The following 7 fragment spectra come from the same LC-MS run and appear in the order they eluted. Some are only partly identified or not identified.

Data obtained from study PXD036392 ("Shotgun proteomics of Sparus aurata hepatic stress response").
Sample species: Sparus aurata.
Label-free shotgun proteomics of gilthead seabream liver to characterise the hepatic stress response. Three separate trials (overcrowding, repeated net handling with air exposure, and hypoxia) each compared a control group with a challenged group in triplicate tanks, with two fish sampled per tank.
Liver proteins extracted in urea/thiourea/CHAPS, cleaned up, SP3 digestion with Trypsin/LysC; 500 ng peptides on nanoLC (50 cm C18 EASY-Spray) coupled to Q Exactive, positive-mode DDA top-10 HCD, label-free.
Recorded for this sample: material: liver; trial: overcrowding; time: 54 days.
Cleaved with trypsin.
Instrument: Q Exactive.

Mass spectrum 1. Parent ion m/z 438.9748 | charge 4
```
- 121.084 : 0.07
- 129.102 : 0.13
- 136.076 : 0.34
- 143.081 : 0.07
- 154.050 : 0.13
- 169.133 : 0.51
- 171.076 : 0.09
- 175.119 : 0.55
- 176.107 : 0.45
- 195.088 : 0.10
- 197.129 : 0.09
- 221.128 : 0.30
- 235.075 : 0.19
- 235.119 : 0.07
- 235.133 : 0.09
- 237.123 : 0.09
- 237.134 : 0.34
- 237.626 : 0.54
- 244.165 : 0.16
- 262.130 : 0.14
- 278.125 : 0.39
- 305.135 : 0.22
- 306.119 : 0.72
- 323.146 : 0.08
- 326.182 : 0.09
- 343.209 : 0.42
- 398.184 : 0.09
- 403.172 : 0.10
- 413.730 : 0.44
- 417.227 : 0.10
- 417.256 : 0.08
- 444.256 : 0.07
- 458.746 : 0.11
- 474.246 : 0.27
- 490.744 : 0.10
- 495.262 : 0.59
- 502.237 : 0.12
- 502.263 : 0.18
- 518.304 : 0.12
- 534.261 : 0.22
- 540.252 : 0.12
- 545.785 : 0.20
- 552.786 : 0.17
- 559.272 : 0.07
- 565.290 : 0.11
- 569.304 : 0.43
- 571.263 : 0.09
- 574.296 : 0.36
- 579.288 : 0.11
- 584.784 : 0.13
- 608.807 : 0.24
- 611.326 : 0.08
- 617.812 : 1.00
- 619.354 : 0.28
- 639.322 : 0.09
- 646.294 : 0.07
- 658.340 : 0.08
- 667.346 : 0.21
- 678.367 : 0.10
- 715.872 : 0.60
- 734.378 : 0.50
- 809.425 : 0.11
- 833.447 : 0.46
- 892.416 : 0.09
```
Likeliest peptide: QGHPVSGTYTRPEPAR (prob. 99%)
Modified residues: none | Molecular formula: C75H117N25O24 | Calculated mass: 1751.8703 Da | Protein's organism: Sparus aurata | Order not fixed by the main ion series: Q1-H3, T10-R11, P12-E13, P14-A15
Peaks accounted for:
```
- 121.084 : 0.07 <none>
- 129.102 : 0.13 <none>
- 136.076 : 0.34 <imm. Y>
- 143.081 : 0.07 <none>
- 154.050 : 0.13 <none>
- 169.133 : 0.51 <internal-PV-CO>
- 171.076 : 0.09 <none>
- 175.119 : 0.55 <y1>
- 176.107 : 0.45 <none>
- 195.088 : 0.10 <internal-GH>
- 197.129 : 0.09 <internal-PV>
- 221.128 : 0.30 <none>
- 235.075 : 0.19 <none>
- 235.119 : 0.07 <internal-HP>
- 235.133 : 0.09 <none>
- 237.123 : 0.09 <none>
- 237.134 : 0.34 <none>
- 237.626 : 0.54 <none>
- 244.165 : 0.16 <none>
- 262.130 : 0.14 <none>
- 278.125 : 0.39 <none>
- 305.135 : 0.22 <b3-H2O>
- 306.119 : 0.72 <b3-NH3>
- 323.146 : 0.08 <b3>
- 326.182 : 0.09 <y3-NH3>
- 343.209 : 0.42 <y3>
- 398.184 : 0.09 <none>
- 403.172 : 0.10 <b4-NH3>
- 413.730 : 0.44 <y7^2>
- 417.227 : 0.10 <none>
- 417.256 : 0.08 <none>
- 444.256 : 0.07 <none>
- 458.746 : 0.11 <none>
- 474.246 : 0.27 <none>
- 490.744 : 0.10 <none>
- 495.262 : 0.59 <y8^2>
- 502.237 : 0.12 <b5-NH3>
- 502.263 : 0.18 <none>
- 518.304 : 0.12 <none>
- 534.261 : 0.22 <none>
- 540.252 : 0.12 <none>
- 545.785 : 0.20 <y9^2>
- 552.786 : 0.17 <none>
- 559.272 : 0.07 <none>
- 565.290 : 0.11 <y10-H2O^2>
- 569.304 : 0.43 <y5>
- 571.263 : 0.09 <none>
- 574.296 : 0.36 <y10^2>
- 579.288 : 0.11 <none>
- 584.784 : 0.13 <none>
- 608.807 : 0.24 <y11-H2O^2>
- 611.326 : 0.08 <none>
- 617.812 : 1.00 <y11^2>
- 619.354 : 0.28 <none>
- 639.322 : 0.09 <none>
- 646.294 : 0.07 <b7-NH3>
- 658.340 : 0.08 <y12-H2O^2>
- 667.346 : 0.21 <y12^2>
- 678.367 : 0.10 <none>
- 715.872 : 0.60 <y13^2>
- 734.378 : 0.50 <none>
- 809.425 : 0.11 <y7-NH3>
- 833.447 : 0.46 <none>
- 892.416 : 0.09 <none>
```
Probably co-isolated: GRDPNVPHAPTR, 3+, precursor 439.57. Ions: y4 (444.256), b5 (540.252), b6 (639.322), y6 (678.367)

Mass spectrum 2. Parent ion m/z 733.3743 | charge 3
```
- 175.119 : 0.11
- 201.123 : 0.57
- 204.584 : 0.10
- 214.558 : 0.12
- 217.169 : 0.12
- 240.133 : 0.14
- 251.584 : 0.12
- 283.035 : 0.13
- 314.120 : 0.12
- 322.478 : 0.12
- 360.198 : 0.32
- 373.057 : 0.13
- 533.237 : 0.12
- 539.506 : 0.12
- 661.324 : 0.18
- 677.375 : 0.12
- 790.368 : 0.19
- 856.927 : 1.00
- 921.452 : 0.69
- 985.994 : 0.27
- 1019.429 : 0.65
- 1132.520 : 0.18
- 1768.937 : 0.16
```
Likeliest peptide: DLKEPDRVLIGGDETAEGQR (prob. 90%)
Modified residues: none | Molecular formula: C91H152N28O35 | Calculated mass: 2197.0975 Da | Protein's organism: Sparus aurata | Order not fixed by the main ion series: D1-K3, P5-L9, G11-D13, T15-E17, G18-Q19
Peaks accounted for:
```
- 175.119 : 0.11 <y1>
- 201.123 : 0.57 <a2>
- 204.584 : 0.10 <none>
- 214.558 : 0.12 <none>
- 217.169 : 0.12 <none>
- 240.133 : 0.14 <none>
- 251.584 : 0.12 <none>
- 283.035 : 0.13 <none>
- 314.120 : 0.12 <none>
- 322.478 : 0.12 <none>
- 360.198 : 0.32 <y3>
- 373.057 : 0.13 <none>
- 533.237 : 0.12 <none>
- 539.506 : 0.12 <none>
- 661.324 : 0.18 <y6>
- 677.375 : 0.12 <none>
- 790.368 : 0.19 <y7>
- 856.927 : 1.00 <y16^2>
- 921.452 : 0.69 <y17^2>
- 985.994 : 0.27 <none>
- 1019.429 : 0.65 <y10>
- 1132.520 : 0.18 <y11>
- 1768.937 : 0.16 <none>
```

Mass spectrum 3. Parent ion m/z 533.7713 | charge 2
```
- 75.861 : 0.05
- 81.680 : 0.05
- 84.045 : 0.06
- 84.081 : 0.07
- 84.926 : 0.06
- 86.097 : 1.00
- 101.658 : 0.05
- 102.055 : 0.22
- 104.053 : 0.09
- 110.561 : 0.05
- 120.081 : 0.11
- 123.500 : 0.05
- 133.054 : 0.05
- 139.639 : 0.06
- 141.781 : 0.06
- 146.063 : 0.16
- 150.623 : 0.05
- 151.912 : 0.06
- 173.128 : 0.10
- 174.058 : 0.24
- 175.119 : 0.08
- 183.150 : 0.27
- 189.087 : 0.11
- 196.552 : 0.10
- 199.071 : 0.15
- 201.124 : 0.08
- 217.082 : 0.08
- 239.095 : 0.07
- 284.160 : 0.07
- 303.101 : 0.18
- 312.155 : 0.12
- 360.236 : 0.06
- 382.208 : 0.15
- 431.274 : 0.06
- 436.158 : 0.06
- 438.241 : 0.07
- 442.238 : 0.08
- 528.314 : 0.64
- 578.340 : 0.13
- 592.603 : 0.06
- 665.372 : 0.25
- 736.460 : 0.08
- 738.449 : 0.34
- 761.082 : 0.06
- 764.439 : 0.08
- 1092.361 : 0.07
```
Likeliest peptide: [Acetyl]-MEVSFAGKR (prob. 99%)
Modified residues: acetylation on the N-terminus | Molecular formula: C46H75N13O14S | Calculated mass: 1065.5277 Da | Protein's organism: Sparus aurata | Order not fixed by the main ion series: G7-K8
Peaks accounted for:
```
- 75.861 : 0.05 <none>
- 81.680 : 0.05 <none>
- 84.045 : 0.06 <imm. E-H2O>
- 84.081 : 0.07 <imm. K-NH3>
- 84.926 : 0.06 <none>
- 86.097 : 1.00 <none>
- 101.658 : 0.05 <none>
- 102.055 : 0.22 <imm. E>
- 104.053 : 0.09 <imm. M>
- 110.561 : 0.05 <none>
- 120.081 : 0.11 <imm. F>
- 123.500 : 0.05 <none>
- 133.054 : 0.05 <none>
- 139.639 : 0.06 <none>
- 141.781 : 0.06 <none>
- 146.063 : 0.16 <a1>
- 150.623 : 0.05 <none>
- 151.912 : 0.06 <none>
- 173.128 : 0.10 <none>
- 174.058 : 0.24 <b1>
- 175.119 : 0.08 <y1>
- 183.150 : 0.27 <none>
- 189.087 : 0.11 <none>
- 196.552 : 0.10 <none>
- 199.071 : 0.15 <none>
- 201.124 : 0.08 <none>
- 217.082 : 0.08 <none>
- 239.095 : 0.07 <none>
- 284.160 : 0.07 <none>
- 303.101 : 0.18 <b2>
- 312.155 : 0.12 <none>
- 360.236 : 0.06 <y3>
- 382.208 : 0.15 <none>
- 431.274 : 0.06 <y4>
- 436.158 : 0.06 <none>
- 438.241 : 0.07 <y8-H2O^2>
- 442.238 : 0.08 <none>
- 528.314 : 0.64 <none>
- 578.340 : 0.13 <y5>
- 592.603 : 0.06 <none>
- 665.372 : 0.25 <y6>
- 736.460 : 0.08 <none>
- 738.449 : 0.34 <none>
- 761.082 : 0.06 <none>
- 764.439 : 0.08 <y7>
- 1092.361 : 0.07 <none>
```

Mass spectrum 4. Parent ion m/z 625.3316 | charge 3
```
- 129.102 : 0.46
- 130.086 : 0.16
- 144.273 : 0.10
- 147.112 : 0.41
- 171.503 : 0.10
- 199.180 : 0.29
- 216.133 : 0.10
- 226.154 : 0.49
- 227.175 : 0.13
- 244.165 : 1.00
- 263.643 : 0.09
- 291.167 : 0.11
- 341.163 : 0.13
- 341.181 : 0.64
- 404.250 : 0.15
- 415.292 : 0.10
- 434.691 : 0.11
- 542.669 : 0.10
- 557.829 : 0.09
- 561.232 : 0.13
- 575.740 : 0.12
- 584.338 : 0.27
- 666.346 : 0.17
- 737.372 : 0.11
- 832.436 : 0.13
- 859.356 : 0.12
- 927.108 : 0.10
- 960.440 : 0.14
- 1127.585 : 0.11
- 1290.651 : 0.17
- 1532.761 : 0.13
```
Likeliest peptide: NPFQHIVEPLDPKDPK (prob. 90%)
Modified residues: none | Molecular formula: C86H132N22O25 | Calculated mass: 1872.9734 Da | Protein's organism: Sparus aurata | Order not fixed by the main ion series: N1-I6, V7-D11, P12-D14
Peaks accounted for:
```
- 129.102 : 0.46 <y1-H2O>
- 130.086 : 0.16 <y1-NH3>
- 144.273 : 0.10 <none>
- 147.112 : 0.41 <y1>
- 171.503 : 0.10 <none>
- 199.180 : 0.29 <none>
- 216.133 : 0.10 <none>
- 226.154 : 0.49 <y2-H2O>
- 227.175 : 0.13 <none>
- 244.165 : 1.00 <y2>
- 263.643 : 0.09 <none>
- 291.167 : 0.11 <none>
- 341.163 : 0.13 <b3-H2O>
- 341.181 : 0.64 <y3-H2O>
- 404.250 : 0.15 <none>
- 415.292 : 0.10 <none>
- 434.691 : 0.11 <none>
- 542.669 : 0.10 <none>
- 557.829 : 0.09 <none>
- 561.232 : 0.13 <none>
- 575.740 : 0.12 <none>
- 584.338 : 0.27 <y5>
- 666.346 : 0.17 <internal-PLDPKD>
- 737.372 : 0.11 <b6>
- 832.436 : 0.13 <none>
- 859.356 : 0.12 <none>
- 927.108 : 0.10 <none>
- 960.440 : 0.14 <none>
- 1127.585 : 0.11 <none>
- 1290.651 : 0.17 <b11>
- 1532.761 : 0.13 <none>
```

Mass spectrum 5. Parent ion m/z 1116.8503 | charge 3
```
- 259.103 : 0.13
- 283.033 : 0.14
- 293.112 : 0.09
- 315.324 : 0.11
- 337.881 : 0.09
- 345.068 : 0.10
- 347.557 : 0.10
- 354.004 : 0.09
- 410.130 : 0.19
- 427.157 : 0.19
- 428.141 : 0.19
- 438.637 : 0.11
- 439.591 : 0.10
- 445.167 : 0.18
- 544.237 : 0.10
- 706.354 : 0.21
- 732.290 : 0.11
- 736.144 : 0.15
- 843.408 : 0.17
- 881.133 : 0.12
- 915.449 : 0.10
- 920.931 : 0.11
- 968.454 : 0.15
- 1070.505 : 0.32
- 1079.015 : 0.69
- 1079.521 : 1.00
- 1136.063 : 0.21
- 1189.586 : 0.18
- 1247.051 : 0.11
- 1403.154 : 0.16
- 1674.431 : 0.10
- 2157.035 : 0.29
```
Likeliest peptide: SGNADVYENEIPGGQYTNLHFQAHSMGLGNK (prob. 60%)
Peaks accounted for:
```
- 259.103 : 0.13 <b3>
- 283.033 : 0.14 <none>
- 293.112 : 0.09 <internal-YE>
- 315.324 : 0.11 <none>
- 337.881 : 0.09 <none>
- 345.068 : 0.10 <none>
- 347.557 : 0.10 <none>
- 354.004 : 0.09 <none>
- 410.130 : 0.19 <none>
- 427.157 : 0.19 <b5-H2O>
- 428.141 : 0.19 <b5-NH3>
- 438.637 : 0.11 <none>
- 439.591 : 0.10 <none>
- 445.167 : 0.18 <b5>
- 544.237 : 0.10 <b6>
- 706.354 : 0.21 <y7>
- 732.290 : 0.11 <none>
- 736.144 : 0.15 <none>
- 843.408 : 0.17 <y8>
- 881.133 : 0.12 <none>
- 915.449 : 0.10 <none>
- 920.931 : 0.11 <none>
- 968.454 : 0.15 <none>
- 1070.505 : 0.32 <y20-NH3^2>
- 1079.015 : 0.69 <y20^2>
- 1079.521 : 1.00 <y20^2 isotope>
- 1136.063 : 0.21 <none>
- 1189.586 : 0.18 <y11>
- 1247.051 : 0.11 <none>
- 1403.154 : 0.16 <y25^2>
- 1674.431 : 0.10 <none>
- 2157.035 : 0.29 <y20>
```

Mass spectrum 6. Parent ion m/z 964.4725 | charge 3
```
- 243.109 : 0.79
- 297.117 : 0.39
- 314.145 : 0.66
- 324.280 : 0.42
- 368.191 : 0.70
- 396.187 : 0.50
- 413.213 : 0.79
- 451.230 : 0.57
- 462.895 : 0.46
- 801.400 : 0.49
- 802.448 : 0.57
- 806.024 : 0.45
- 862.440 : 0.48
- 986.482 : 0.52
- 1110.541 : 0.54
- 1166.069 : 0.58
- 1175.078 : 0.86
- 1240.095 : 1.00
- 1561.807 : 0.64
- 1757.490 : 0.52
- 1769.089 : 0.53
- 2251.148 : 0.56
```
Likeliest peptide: AGANVMQTFTFYASDDKLENRGQSLK (prob. 60%)
Peaks accounted for:
```
- 243.109 : 0.79 <internal-GAN>
- 297.117 : 0.39 <b4-NH3>
- 314.145 : 0.66 <b4>
- 324.280 : 0.42 <none>
- 368.191 : 0.70 <none>
- 396.187 : 0.50 <b5-NH3>
- 413.213 : 0.79 <b5>
- 451.230 : 0.57 <none>
- 462.895 : 0.46 <none>
- 801.400 : 0.49 <none>
- 802.448 : 0.57 <y7>
- 806.024 : 0.45 <none>
- 862.440 : 0.48 <y15^2>
- 986.482 : 0.52 <y17^2>
- 1110.541 : 0.54 <y19^2>
- 1166.069 : 0.58 <y20-NH3^2>
- 1175.078 : 0.86 <none>
- 1240.095 : 1.00 <y21^2>
- 1561.807 : 0.64 <none>
- 1757.490 : 0.52 <none>
- 1769.089 : 0.53 <none>
- 2251.148 : 0.56 <none>
```

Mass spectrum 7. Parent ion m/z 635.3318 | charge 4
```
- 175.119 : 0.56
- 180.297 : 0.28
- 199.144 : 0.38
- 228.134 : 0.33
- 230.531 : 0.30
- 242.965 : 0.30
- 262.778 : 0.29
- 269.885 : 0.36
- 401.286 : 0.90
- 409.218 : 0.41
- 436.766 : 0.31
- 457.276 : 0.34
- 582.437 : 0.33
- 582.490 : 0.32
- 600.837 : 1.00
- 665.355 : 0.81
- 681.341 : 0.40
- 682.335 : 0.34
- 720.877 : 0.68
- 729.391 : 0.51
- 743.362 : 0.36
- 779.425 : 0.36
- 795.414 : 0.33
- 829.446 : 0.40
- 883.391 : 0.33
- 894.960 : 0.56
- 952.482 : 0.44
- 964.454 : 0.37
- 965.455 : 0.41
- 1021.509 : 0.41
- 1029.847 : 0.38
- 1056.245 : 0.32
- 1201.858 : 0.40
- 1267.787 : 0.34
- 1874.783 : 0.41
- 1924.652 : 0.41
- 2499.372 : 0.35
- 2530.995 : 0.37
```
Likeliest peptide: VVLGEHDMTVQEGTEQIRDILR (prob. 90%)
Modified residues: none | Molecular formula: C107H180N32O37S | Calculated mass: 2537.2908 Da | Protein's organism: Sparus aurata | Order not fixed by the main ion series: L3-H6, T9-V10, G13-E15, Q16-D19
Peaks accounted for:
```
- 175.119 : 0.56 <y1>
- 180.297 : 0.28 <none>
- 199.144 : 0.38 <b2>
- 228.134 : 0.33 <internal-VQ>
- 230.531 : 0.30 <none>
- 242.965 : 0.30 <none>
- 262.778 : 0.29 <none>
- 269.885 : 0.36 <none>
- 401.286 : 0.90 <y3>
- 409.218 : 0.41 <none>
- 436.766 : 0.31 <none>
- 457.276 : 0.34 <y7^2>
- 582.437 : 0.33 <none>
- 582.490 : 0.32 <none>
- 600.837 : 1.00 <y10^2>
- 665.355 : 0.81 <y11^2>
- 681.341 : 0.40 <none>
- 682.335 : 0.34 <none>
- 720.877 : 0.68 <y12-NH3^2>
- 729.391 : 0.51 <y12^2>
- 743.362 : 0.36 <none>
- 779.425 : 0.36 <none>
- 795.414 : 0.33 <none>
- 829.446 : 0.40 <y14^2>
- 883.391 : 0.33 <none>
- 894.960 : 0.56 <y15^2>
- 952.482 : 0.44 <y16^2>
- 964.454 : 0.37 <b9-H2O>
- 965.455 : 0.41 <b9-H2O isotope>
- 1021.509 : 0.41 <none>
- 1029.847 : 0.38 <none>
- 1056.245 : 0.32 <none>
- 1201.858 : 0.40 <none>
- 1267.787 : 0.34 <none>
- 1874.783 : 0.41 <none>
- 1924.652 : 0.41 <none>
- 2499.372 : 0.35 <none>
- 2530.995 : 0.37 <none>
```